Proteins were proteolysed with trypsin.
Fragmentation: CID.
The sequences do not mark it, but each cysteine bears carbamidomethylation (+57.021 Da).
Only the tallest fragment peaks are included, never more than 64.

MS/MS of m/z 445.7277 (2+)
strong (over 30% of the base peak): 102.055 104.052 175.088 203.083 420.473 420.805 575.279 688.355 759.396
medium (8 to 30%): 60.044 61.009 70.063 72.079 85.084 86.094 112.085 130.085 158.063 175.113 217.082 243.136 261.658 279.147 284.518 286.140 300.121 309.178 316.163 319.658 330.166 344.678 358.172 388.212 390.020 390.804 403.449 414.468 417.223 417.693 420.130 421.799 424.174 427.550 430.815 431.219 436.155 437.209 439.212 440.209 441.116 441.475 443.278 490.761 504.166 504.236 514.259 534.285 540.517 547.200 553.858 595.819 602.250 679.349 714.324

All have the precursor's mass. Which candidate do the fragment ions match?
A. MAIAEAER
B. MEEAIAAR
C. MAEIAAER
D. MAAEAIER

Pick A, MAIAEAER. Matched b and y fragment ions: 7 for A, 1 for B, 4 for C and 4 for D.

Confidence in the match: good, 95%
Annotation:
203.083	b2
575.279	y5
688.355	y6
102.055	immonium E
759.396	y7
175.088	a2
104.052	immonium M
344.678	y6++
437.209	prec-NH3++
86.094	immonium L/I
504.236	y4
112.085	immonium R-NH3
316.163	b3
358.172	y3-NH3